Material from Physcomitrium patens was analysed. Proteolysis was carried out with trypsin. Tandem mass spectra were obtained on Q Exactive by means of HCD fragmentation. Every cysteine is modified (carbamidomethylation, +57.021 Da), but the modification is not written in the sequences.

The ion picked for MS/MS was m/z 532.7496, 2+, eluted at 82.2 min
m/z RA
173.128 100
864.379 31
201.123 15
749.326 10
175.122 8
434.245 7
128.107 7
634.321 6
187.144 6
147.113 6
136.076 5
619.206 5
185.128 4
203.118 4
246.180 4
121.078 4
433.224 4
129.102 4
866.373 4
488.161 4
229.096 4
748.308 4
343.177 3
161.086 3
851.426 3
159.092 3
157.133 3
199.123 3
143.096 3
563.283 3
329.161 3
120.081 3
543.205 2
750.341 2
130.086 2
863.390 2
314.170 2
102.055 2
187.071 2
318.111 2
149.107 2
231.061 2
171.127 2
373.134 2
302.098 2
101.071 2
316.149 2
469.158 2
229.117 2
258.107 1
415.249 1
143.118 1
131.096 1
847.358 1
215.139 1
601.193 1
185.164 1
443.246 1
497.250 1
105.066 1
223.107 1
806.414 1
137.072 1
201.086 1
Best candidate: SIDDAEGMVK (very strong, 99%)
Elemental formula: C43H73N11O18S; Theoretical neutral mass: 1063.4856 Da; Mass error: -0.9 ppm; Cleavages seen: 7 of 9; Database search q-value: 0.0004; Order taken from the database: S1-I2, G7-M8
Identified fragments: 147.113 = y1, 246.180 = y2, 434.245 = y4, 563.283 = y5, 634.321 = y6, 864.379 = y8, 201.123 = b2, 316.149 = b3, 129.102 = y1-H2O, 130.086 = y1-NH3, 847.358 = y8-NH3, 173.128 = a2, 187.071 = internal-DA, 201.086 = internal-AE, 229.117 = internal-ID, 231.061 = internal-DD, 258.107 = internal-AEG, 302.098 = internal-DDA, 318.111 = internal-EGM, 373.134 = internal-DAEG, 102.055 = immonium E